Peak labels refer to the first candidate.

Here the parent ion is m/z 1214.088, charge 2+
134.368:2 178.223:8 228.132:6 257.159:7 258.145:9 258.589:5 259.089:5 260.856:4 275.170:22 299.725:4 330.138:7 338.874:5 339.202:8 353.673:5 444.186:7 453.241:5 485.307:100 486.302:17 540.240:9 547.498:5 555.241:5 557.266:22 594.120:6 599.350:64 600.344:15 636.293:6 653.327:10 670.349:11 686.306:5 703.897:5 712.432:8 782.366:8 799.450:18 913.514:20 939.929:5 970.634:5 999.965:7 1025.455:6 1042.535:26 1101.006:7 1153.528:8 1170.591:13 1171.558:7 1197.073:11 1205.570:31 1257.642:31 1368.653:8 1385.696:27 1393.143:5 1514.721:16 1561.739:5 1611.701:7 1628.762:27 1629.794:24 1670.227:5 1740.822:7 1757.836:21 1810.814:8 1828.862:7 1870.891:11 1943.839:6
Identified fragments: 228.132 b2+ | 257.159 y2-H2O+ | 258.145 y2-NH3+ | 275.170 y2+ | 330.138 internal-SNQ | 339.202 internal-PIQ | 453.241 internal-NPIQ | 485.307 y4+ | 540.240 b5-NH3+ | 557.266 b5+ | 599.350 y5+ | 653.327 b6-NH3+ | 670.349 b6+ | 712.432 y6+ | 782.366 b7-NH3+ | 913.514 y8+ | 1025.455 b9-NH3+ | 1042.535 y9+ | 1153.528 b10-NH3+ | 1170.591 y10+ | 1205.570 parent-NH3++ | 1257.642 y11+ | 1368.653 y12-NH3+ | 1385.696 y12+ | 1514.721 y13+ | 1611.701 b14-NH3+ | 1628.762 y14+ | 1740.822 y15-NH3+ | 1757.836 y15+ | 1810.814 b16-H2O+ | 1828.862 b16+ | 1870.891 y16+
Call: INSNQLENEQSQENSINPIQK (prob. 99%)
Modified residues: none; Molecular formula: C99H163N31O40; Theoretical neutral mass: 2426.1674 Da; Intensity explained: 73%; Cleavages seen: 14 of 20; Residues whose order the peaks leave open: I1-N2, S3-Q5, N14-S15, P18-I19, Q20-K21

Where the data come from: The sample: run type: standard. Ion dissociation was performed by HCD. Sample: chemically synthesised peptides.